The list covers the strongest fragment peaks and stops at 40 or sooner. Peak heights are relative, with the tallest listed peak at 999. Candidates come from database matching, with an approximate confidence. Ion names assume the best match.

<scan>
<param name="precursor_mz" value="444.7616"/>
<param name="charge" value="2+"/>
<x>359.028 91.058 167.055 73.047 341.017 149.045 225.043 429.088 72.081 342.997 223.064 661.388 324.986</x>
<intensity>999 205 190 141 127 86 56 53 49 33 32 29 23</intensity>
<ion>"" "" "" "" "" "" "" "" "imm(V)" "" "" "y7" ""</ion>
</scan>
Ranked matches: {"AGVSGVISAK": "toss-up, 60%"}

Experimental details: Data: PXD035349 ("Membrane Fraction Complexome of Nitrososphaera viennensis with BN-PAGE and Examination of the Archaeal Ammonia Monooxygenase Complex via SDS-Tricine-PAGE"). The sample was taken from Nitrososphaera viennensis EN76. Recorded for this sample: strain: EN76; material: membrane fraction; medium: freshwater medium with ammonium chloride and pyruvate; setting: continuous bioreactor culture; extract: n-dodecyl-beta-D-maltoside solubilised membrane proteins, gel bands. Protein digestion was performed with trypsin. Instrument: Q Exactive HF. Where isotope peaks gave a fragment's charge, it was converted to its singly charged m/z.